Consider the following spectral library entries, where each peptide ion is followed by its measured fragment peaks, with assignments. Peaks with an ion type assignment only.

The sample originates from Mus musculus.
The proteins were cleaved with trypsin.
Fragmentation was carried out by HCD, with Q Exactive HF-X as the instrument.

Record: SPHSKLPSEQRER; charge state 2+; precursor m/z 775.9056
110.071 135 immonium H
175.120 214 y1
304.140 153 b3-H2O
322.151 123 b3
409.184 88 b4
588.331 153 y4
615.327 125 y10 2+
632.351 146 b6-H2O
650.360 232 b6
675.355 311 y11-NH3 2+
683.861 999 y11 2+
766.900 752 prec-H2O 2+
767.396 807 prec-NH3 2+
883.428 144 y7-H2O
884.423 318 y7-NH3
901.448 319 y7
1014.542 225 y8
1229.641 147 y10
ID confidence: high, 99%

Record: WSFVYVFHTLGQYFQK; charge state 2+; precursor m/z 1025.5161
147.113 470 y1
159.091 704 immonium W
258.145 547 y2-NH3
274.119 347 b2
275.169 294 y2
403.175 993 b3-H2O
421.187 555 b3
422.239 362 y3
520.258 393 b4
683.316 310 b5
770.384 699 y6
929.452 461 b7
984.504 477 y8
1016.498 350 prec-H2O 2+
1121.579 740 y9
1268.646 999 y10
1530.753 796 y12
1629.824 324 y13
ID confidence: high, 99%

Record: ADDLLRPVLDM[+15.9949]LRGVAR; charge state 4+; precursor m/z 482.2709
159.076 383 a2
175.119 198 y1
187.072 364 b2
302.097 273 b3
377.738 528 y7-CH4SO 2+
402.244 251 y4
409.737 259 y7 2+
466.937 137 y12 3+
498.301 135 internal DLLR
504.631 460 y13 3+
523.792 105 y9 2+
541.324 108 y5-NH3
542.322 271 y14 3+
542.661 314 y14 3+ isotope
580.669 999 y15 3+
589.853 512 y11-CH4SO 2+
619.010 887 y16 3+
621.852 419 y11 2+
ID confidence: high, 99%